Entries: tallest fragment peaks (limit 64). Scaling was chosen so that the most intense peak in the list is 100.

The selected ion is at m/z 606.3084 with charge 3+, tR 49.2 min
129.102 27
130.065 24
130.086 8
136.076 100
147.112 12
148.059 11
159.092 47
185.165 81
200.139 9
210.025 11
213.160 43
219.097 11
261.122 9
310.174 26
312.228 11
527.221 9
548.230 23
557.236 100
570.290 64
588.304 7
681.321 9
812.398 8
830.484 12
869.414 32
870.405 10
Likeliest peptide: LVVISDASYGNQPYYK (prob. 0.90)
Calculated mass: 1815.9043 Da
Precursor error: -0.5 ppm
Neutral mass: 1815.903 Da
Residues the ladder does not order: L1-V2, I4-Y9, N11-Q12, P13-Y14
Identified fragments:
129.102 27 y(1)-H2O
130.065 24 n/a
130.086 8 y(1)-NH3
136.076 100 Y immonium
147.112 12 y(1)
148.059 11 n/a
159.092 47 n/a
185.165 81 a(2)
200.139 9 n/a
210.025 11 n/a
213.160 43 b(2)
219.097 11 n/a
261.122 9 int(PY)
310.174 26 y(2)
312.228 11 b(3)
527.221 9 n/a
548.230 23 n/a
557.236 100 n/a
570.290 64 y(4)
588.304 7 n/a
681.321 9 y(5)-NH3
812.398 8 y(6)
830.484 12 n/a
869.414 32 y(7)
870.405 10 n/a

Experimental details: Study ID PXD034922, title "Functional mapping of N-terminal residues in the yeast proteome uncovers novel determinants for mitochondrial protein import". The sample was prepared from Saccharomyces cerevisiae. Conditions of this sample: strain: BY4741; material: cells; genotype: ARD1-protein A tagged; treatment: bait Ard1p (NatA); extract: IgG affinity purification of translating ribosomes (sel-TRAP). The digestion used trypsin. Instrument: Q Exactive, HCD.